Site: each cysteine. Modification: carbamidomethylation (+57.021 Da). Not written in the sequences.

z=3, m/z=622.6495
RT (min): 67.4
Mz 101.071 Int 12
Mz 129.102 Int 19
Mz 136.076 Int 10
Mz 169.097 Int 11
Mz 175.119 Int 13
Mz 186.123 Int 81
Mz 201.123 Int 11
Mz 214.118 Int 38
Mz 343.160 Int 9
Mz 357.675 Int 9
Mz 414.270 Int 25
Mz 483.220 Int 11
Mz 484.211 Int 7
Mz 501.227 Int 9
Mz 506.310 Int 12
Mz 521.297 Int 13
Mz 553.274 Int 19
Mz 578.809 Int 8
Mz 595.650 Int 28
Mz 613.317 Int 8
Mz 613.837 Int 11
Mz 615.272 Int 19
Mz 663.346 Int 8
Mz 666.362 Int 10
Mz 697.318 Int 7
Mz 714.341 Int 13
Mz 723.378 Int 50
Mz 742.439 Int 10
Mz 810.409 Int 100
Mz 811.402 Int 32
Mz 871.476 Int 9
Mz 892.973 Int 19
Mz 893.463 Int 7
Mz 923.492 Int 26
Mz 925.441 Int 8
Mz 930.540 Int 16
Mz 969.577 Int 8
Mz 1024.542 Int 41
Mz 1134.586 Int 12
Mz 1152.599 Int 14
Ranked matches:
  NVESANVQTLSGLNTYR [50%]
  NVESANVQTISGLNTYR [50%]
Annotated peaks (first sequence):
mz,ion
101.071,imm(Q)
136.076,imm(Y)
175.119,y1
186.123,a2
201.123,LS internal
214.118,b2
343.160,b3
483.220,b5-H2O
501.227,b5
553.274,y4
615.272,b6
666.362,y5
697.318,b7-NH3
714.341,b7
723.378,y6
810.409,y7
923.492,y8
925.441,b9-H2O
1024.542,y9
1134.586,y10-H2O
1152.599,y10

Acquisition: The digesting enzyme was trypsin. Peptides were fragmented with HCD and the spectra were recorded on Orbitrap Exploris 480.